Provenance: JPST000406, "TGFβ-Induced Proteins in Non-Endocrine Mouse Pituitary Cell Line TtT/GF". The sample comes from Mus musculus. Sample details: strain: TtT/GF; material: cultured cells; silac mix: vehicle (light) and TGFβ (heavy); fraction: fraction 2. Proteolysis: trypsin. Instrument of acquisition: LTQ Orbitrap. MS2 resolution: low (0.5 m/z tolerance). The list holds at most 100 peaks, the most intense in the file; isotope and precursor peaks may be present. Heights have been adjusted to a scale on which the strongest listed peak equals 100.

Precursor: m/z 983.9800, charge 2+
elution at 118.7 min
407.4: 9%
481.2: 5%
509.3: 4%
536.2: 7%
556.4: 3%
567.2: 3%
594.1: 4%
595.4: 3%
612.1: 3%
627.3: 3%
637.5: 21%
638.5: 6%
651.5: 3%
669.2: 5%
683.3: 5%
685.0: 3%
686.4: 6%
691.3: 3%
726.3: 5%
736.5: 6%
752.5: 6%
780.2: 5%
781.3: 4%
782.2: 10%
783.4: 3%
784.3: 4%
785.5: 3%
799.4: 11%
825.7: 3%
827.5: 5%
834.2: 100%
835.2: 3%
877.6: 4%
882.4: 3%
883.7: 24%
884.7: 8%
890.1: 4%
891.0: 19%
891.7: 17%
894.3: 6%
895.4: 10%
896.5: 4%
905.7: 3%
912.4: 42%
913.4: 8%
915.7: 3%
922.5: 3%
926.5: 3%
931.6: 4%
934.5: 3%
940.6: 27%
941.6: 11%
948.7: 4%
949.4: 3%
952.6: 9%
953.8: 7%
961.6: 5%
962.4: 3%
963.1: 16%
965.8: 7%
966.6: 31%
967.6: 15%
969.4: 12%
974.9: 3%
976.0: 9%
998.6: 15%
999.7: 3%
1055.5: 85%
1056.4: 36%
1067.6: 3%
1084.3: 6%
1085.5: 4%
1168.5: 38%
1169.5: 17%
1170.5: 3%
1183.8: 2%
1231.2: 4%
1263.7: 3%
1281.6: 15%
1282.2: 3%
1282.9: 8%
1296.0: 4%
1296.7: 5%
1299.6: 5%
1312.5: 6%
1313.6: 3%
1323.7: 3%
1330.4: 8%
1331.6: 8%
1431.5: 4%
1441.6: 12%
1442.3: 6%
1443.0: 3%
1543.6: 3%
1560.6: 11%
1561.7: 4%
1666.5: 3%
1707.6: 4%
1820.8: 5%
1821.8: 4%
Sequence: ADNPQC(cam)LLGDFVTEFLK - 0.99
Modifications: carbamidomethylation on C6
Elemental formula: C88H135N21O28S
Theoretical neutral mass: 1965.9506 Da
Precursor mass error: -2.6 ppm
Share of listed intensity explained: 63%
Bond coverage: 13 of 16
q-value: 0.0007
Protein: Rab3 GTPase-activating protein catalytic subunit (Rab3gap1, Q80UJ7)
Protein positions: 317-333
Neutral mass: 1965.945 Da
Residues whose order the peaks leave open: A1-D2, P4-Q5, F15-L16
Peaks accounted for: y3 (407.4), y4 (536.2), y5 (637.5), y5 isotope (638.5), b6-17 (669.2), b6 (686.4), y6 (736.5), b7-17 (782.2), b7-17 isotope (783.4), b7 (799.4), y14^2+ (834.2), y7 (883.7), y7 isotope (884.7), y15^2+ (891.0), b8-18 (894.3), b8-17 (895.4), b8-17 isotope (896.5), b8 (912.4), b8 isotope (913.4), b9-17 (952.6), b9 (969.4), y8 (998.6), y8 isotope (999.7), y9 (1055.5), y9 isotope (1056.4), b10 (1084.3), y10 (1168.5), y10 isotope (1169.5), y11-18 (1263.7), y11 (1281.6), b12-18 (1312.5), y12 (1441.6), b14-17 (1543.6), b14 (1560.6), b14 isotope (1561.7), b16 (1820.8), b16 isotope (1821.8)